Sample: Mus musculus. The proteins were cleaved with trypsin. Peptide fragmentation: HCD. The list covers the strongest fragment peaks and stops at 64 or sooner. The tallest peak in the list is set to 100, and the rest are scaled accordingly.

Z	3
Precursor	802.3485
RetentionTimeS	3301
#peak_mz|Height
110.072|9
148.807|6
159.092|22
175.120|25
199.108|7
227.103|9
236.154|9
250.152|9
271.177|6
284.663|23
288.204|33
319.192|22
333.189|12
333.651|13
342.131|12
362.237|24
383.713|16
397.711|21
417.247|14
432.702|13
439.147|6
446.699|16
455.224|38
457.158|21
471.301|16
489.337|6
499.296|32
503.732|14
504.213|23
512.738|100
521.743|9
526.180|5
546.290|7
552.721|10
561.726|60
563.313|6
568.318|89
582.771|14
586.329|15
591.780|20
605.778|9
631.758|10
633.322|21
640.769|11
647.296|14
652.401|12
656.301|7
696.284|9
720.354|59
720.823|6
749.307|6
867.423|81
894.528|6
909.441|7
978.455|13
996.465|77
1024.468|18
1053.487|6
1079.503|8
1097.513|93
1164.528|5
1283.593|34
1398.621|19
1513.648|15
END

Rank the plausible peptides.
[+304.2071]-GHS[+79.9663]PEDDWTEFSSEEIR (99%)

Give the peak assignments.
mz,ion
110.072,imm(H)
159.092,imm(W)
175.120,y1
199.108,internal PE-CO
227.103,internal PE
250.152,b2++
271.177,y2-NH3
284.663,b3-H3PO4++
288.204,y2
333.189,b4-H3PO4++
333.651,b3++
342.131,internal PED
362.237,b1
397.711,b5-H3PO4++
417.247,y3
446.699,b5++
455.224,b6-H3PO4++
457.158,internal PEDD
471.301,a2
499.296,b2
504.213,b6++
512.738,b7-H3PO4++
546.290,y4
552.721,b7-H2O++
561.726,b7++
568.318,b3-H3PO4
605.778,b8-H3PO4++
633.322,y5
656.301,b9-H3PO4++
696.284,b9-H2O++
720.354,y6
720.823,b10-H3PO4++
867.423,y7
909.441,b6-H3PO4
978.455,y8-H2O
996.465,y8
1024.468,b7-H3PO4
1079.503,y9-H2O
1097.513,y9
1283.593,y10
1398.621,y11
1513.648,y12

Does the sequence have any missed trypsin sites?
No site was missed.